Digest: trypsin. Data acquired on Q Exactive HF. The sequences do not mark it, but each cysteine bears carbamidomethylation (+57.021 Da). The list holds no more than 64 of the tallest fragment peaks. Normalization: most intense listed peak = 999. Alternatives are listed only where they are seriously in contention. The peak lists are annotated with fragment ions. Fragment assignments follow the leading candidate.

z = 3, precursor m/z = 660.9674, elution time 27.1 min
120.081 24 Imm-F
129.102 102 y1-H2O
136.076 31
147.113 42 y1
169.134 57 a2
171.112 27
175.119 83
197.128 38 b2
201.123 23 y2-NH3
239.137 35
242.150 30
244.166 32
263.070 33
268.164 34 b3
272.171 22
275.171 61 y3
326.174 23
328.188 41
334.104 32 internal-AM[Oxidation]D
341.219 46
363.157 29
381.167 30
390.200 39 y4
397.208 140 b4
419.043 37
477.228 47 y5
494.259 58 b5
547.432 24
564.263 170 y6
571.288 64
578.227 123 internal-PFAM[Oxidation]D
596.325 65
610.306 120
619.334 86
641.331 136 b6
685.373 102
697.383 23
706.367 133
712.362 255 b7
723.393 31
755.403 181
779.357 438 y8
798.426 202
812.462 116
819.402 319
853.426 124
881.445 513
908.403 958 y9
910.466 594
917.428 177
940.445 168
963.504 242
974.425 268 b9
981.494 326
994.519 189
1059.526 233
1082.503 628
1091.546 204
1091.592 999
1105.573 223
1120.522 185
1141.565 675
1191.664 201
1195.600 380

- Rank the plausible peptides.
  PVAEPFAM[Oxidation]DVESQSSDGAK, 99%

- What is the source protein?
  GPR1/FUN34/yaaH family protein (CHLRE_17g700750v5, A8IQG4), residues 3 to 21.

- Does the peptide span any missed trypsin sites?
  Zero missed sites.

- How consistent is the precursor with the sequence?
  With a calculated m/z of 660.9667, the error comes to +1.1 ppm.